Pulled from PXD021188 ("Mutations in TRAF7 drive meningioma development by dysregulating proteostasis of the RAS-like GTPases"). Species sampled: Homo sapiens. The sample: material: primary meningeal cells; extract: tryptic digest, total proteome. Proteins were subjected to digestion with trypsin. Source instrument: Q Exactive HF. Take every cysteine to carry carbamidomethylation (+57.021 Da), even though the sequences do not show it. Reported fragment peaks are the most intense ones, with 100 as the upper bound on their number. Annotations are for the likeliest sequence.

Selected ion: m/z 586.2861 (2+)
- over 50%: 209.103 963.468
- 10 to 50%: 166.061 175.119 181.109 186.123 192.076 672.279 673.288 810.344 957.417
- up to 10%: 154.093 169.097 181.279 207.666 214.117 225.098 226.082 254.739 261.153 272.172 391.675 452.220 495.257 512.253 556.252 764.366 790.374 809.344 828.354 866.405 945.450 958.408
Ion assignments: 261.15 y2 +NK, 495.26 y4 +SF, 866.41 y7 +AYH, 963.47 y8 +P, 209.10 b2 +AH, 945.45 y8-H2O, 181.11 a2, 169.10 int(PA), 225.10 int(HS), 556.25 int(PAYHS)
Candidate peptides:
1. AHPAYHSFNK	90%
PTMs: none
Explained intensity: 50%
Backbone bonds with an ion: 4 of 9
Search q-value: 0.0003
Source protein: Conserved oligomeric Golgi complex subunit 2 (COG2, Q14746)
Protein's organism: Homo sapiens